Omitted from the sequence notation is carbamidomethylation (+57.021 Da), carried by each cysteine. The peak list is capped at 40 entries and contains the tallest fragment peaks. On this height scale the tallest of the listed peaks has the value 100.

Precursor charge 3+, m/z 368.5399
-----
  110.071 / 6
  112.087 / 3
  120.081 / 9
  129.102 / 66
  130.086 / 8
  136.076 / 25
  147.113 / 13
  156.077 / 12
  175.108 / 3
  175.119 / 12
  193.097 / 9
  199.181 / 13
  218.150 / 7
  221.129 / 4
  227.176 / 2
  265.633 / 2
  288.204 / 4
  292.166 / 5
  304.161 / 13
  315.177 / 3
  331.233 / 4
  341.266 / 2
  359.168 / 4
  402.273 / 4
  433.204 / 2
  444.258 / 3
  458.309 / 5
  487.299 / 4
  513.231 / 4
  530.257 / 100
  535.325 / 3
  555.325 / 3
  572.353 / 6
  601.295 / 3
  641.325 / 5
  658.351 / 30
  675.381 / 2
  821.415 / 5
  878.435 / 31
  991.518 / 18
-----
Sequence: SDRLETALAK
Reliability: 90%
Modified residues: none | Formula: C46H82N14O17 | Calculated monoisotopic mass: 1102.5982 Da | Explained intensity: 24% | Cleavages seen: 6 of 9 | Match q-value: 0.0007 | Order not shown by the fragments: S1-R3, L4-E5
Fragment matches:
m/z 112.087: immonium R-NH3
m/z 129.102: y1-H2O
m/z 130.086: y1-NH3
m/z 147.113: y1
m/z 218.150: y2
m/z 331.233: y3
m/z 359.168: b3
m/z 402.273: y4
m/z 601.295: b5
Looks chimeric with: ILGYKPEER/3 at m/z 368.87, with y1 175.119, b2 227.176, y2 304.161, y3 433.204, y4 530.257, y5 658.351, y6 821.415, y7 878.435, y8 991.518

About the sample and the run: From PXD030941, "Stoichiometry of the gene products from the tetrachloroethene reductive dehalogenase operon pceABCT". Enzymatic digestion was performed using trypsin. Run on Orbitrap Exploris 480.